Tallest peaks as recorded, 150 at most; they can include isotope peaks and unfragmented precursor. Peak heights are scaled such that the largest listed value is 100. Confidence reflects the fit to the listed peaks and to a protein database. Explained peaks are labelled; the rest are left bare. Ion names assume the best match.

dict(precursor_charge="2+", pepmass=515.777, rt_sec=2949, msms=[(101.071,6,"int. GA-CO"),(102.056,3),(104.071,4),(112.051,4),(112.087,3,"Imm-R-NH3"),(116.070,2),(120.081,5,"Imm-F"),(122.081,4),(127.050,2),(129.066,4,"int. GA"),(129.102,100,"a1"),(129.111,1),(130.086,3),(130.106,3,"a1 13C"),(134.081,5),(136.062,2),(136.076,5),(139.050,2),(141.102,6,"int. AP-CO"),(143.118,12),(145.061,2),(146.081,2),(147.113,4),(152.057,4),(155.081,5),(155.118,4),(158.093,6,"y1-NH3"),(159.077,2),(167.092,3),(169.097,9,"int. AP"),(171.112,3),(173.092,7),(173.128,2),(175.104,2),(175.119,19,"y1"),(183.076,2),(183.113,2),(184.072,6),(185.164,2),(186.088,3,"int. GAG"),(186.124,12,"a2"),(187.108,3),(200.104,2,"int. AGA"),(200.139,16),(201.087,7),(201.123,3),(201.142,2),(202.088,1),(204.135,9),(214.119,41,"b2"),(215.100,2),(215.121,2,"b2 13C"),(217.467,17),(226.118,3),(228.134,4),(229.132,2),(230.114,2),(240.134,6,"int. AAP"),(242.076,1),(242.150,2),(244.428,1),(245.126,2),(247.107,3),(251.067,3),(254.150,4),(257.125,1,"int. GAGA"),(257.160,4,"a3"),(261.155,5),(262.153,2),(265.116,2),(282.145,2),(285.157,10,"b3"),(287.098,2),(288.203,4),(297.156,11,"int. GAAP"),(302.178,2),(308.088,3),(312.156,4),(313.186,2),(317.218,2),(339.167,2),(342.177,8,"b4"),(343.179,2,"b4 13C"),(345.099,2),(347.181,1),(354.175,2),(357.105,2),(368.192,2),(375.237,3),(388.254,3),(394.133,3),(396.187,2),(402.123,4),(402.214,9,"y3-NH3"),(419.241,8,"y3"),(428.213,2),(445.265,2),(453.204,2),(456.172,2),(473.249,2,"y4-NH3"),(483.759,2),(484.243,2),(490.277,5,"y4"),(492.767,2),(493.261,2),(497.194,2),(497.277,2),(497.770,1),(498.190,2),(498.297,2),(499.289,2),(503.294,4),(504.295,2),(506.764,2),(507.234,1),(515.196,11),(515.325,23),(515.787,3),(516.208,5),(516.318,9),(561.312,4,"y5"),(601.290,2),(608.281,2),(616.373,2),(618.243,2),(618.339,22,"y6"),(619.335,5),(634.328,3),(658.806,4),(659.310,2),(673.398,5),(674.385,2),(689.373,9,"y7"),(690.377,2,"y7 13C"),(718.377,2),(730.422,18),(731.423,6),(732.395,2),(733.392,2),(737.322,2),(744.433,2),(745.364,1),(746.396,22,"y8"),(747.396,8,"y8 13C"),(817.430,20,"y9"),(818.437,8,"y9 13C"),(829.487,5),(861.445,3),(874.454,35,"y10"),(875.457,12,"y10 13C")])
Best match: [Carbamidomethyl]-VGAGAGAAPFR
Reliability: fairly confident
Other possibilities: none in contention
Mods: carbamidomethylation on the N-terminus | Monoisotopic mass: 1029.5356 Da | Intensity explained: 51% | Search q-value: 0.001 | Protein match: RNA-binding protein 15 (RBM15, Q96T37) | Precursor neutral mass: 1029.539 Da

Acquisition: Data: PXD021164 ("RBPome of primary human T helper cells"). Sample species: Homo sapiens. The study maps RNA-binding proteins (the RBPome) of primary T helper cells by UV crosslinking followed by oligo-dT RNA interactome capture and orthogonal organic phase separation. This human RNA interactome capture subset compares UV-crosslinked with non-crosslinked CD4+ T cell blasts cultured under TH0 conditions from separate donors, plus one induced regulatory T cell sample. Experimental condition: material: CD4+ T helper cells (TH0 culture); treatment: UV crosslinking; extract: oligo-dT RNA interactome capture eluate, RNase treated. Enzyme: trypsin. Precursors were fragmented using HCD; instrument: Q Exactive HF.